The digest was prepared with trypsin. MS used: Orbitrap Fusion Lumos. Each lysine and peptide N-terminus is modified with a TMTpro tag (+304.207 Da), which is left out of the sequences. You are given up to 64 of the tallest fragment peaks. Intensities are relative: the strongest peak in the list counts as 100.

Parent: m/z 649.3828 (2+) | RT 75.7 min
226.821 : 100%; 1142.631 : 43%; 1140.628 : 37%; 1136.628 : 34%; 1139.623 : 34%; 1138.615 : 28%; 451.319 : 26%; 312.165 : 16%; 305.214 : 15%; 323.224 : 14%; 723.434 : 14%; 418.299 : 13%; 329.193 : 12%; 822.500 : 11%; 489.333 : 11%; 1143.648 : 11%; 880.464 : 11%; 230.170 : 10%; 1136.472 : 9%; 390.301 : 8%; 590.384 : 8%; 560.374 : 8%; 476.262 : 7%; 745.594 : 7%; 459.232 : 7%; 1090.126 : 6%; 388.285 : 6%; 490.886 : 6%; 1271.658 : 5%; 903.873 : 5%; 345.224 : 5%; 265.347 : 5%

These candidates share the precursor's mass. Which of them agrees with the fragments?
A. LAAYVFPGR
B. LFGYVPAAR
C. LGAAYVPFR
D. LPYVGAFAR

Choice A, LAAYVFPGR. A count of matched b and y ions gives 8 for A, 2 for B, 2 for C and 2 for D.

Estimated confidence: almost certain, 99%
Identified fragments: intact tag 305.21; y3-NH3 312.17; y3 329.19; a1 390.30; b1 418.30; y4-NH3 459.23; y4 476.26; b2 489.33; b3 560.37; b4 723.43; b5 822.50; y8 880.46